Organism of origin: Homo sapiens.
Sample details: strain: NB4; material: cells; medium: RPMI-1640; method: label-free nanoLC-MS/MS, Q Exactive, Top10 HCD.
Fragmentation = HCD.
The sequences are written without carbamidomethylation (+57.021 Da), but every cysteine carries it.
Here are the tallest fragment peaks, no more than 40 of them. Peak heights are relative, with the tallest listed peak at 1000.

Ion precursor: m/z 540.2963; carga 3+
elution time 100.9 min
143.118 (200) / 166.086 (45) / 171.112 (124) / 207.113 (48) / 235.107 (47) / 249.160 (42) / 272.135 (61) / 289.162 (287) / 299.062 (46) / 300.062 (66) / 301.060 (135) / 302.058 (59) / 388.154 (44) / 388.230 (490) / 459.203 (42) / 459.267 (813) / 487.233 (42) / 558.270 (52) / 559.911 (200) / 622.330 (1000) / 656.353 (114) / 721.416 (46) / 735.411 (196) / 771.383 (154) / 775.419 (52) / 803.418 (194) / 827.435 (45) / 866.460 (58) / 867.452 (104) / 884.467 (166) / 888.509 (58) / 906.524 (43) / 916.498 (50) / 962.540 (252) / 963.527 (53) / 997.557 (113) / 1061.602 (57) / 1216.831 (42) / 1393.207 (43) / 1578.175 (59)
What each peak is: y_3 +GGR at 289.16; y_4 +V at 388.23; y_5 +A at 459.27; y_6 +Y at 622.33; y_7 +L at 735.41; y_10 +GGL at 962.54; y_11 +V at 1061.60; b_2 +GL at 171.11; b_5 +AGC at 459.20; b_6 +V at 558.27; b_9 +VGG at 771.38; b_10 +L at 884.47; b_11 +L at 997.56; y_3-NH3 at 272.14; b_10-H2O at 866.46; a_2 at 143.12; YA-CO internal at 207.11; YA internal at 235.11
First choice: GLAGCVVGGLLYAVGGR (99%)
Backbone bonds with an ion: 10 of 16
Protein match: Kelch-like ECH-associated protein 1 (KEAP1, Q14145)
Protein's organism: Homo sapiens
Neutral mass: 1617.867 Da
Stretches of unproven order: G1-L2, A3-C5, G15-R17